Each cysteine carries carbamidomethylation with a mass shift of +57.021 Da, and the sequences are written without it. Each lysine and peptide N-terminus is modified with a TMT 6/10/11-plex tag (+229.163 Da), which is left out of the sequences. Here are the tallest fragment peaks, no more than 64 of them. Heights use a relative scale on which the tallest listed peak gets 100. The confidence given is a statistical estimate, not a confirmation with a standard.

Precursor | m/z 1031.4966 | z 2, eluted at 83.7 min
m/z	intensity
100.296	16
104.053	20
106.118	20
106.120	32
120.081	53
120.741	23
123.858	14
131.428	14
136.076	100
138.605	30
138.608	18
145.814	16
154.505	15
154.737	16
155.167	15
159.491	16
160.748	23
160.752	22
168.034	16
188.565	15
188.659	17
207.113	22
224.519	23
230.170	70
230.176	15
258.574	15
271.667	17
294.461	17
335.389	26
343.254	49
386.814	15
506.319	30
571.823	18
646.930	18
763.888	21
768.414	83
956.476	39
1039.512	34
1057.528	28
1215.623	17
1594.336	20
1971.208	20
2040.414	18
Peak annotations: 104.053 M immonium | 120.081 F immonium | 136.076 Y immonium | 230.170 cleaved tag | 343.254 b1 | 506.319 b2 | 768.414 b4 | 956.476 b6 | 1039.512 b7-H2O | 1057.528 b7
Likeliest peptide: LYFDMGTLYQSFANY
Chance of being right: 60%

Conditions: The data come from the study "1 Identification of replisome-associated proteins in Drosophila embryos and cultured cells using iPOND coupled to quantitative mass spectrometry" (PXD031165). Sample origin: Drosophila melanogaster. Enzyme: trypsin. Peptides were fragmented with HCD.